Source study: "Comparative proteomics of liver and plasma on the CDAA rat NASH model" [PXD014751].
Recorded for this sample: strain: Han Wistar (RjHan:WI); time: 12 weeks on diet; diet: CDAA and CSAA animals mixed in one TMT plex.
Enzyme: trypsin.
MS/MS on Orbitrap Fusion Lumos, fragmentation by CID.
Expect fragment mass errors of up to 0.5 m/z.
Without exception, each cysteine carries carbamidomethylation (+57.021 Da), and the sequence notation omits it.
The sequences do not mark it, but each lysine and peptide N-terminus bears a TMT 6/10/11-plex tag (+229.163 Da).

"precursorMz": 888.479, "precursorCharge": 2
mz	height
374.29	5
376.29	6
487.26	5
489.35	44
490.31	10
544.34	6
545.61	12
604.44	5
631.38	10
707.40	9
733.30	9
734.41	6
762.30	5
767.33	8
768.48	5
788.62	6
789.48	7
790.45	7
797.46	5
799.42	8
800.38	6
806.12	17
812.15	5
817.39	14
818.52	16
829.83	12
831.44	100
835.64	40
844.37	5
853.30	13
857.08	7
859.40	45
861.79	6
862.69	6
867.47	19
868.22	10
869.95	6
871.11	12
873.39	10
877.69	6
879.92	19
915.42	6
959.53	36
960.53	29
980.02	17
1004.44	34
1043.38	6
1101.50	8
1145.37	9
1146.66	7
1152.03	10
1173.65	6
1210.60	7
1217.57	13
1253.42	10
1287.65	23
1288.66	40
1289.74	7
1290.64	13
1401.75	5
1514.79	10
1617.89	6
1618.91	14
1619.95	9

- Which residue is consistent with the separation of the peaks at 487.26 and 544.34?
  Spacing 57.08 -> glycine (G), residue mass 57.02.

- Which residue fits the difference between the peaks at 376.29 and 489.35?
  The gap amounts to 113.06; the matching residue is leucine or isoleucine (L/I) at residue mass 113.08.

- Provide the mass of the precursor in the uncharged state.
  Neutral mass = 2 × (m/z − 1.00728) = 1774.943 Da.

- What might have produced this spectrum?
  GSIGSWPEEDLK (99%)

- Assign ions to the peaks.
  [(376.29, "y1 +K"), (489.35, "y2 +L"), (604.44, "y3 +D"), (733.30, "y4 +E"), (959.53, "y6 +PE"), (374.29, "b2 +GS"), (487.26, "b3 +I"), (544.34, "b4 +G"), (631.38, "b5 +S"), (817.39, "b6 +W"), (1287.65, "b10"), (844.37, "y5-H2O"), (799.42, "b6-H2O"), (789.48, "a6"), (490.31, "y2 isotope"), (734.41, "y4 isotope")]

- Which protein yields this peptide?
  Mevalonate kinase (Mvk, P17256), residues 172 to 183.